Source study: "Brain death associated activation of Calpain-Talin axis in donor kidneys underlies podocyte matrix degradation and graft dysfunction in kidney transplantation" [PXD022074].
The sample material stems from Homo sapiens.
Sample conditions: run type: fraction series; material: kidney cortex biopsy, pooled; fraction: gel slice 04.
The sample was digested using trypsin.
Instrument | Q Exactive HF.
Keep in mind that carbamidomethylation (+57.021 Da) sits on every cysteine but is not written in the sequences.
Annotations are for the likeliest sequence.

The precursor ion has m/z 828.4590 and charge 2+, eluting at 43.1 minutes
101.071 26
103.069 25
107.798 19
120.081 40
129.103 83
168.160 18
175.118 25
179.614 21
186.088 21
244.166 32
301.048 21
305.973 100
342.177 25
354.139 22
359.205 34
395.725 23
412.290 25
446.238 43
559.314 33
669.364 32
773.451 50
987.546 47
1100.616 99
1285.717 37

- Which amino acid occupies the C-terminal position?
  R, arginine.

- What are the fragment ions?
  y10 = 1100.62, y7 = 773.45, y9 = 987.55, y4 = 446.24, y3 = 359.21, y5 = 559.31, b8 = 669.36, a2 = 101.07, y1 = 175.12, y3-NH3 = 342.18, b5-NH3 = 354.14, b3 = 186.09

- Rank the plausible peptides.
  GAGGQGKLDVTILSPSR - 0.99

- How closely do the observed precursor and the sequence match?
  Calc. m/z 828.4574, error +1.9 ppm.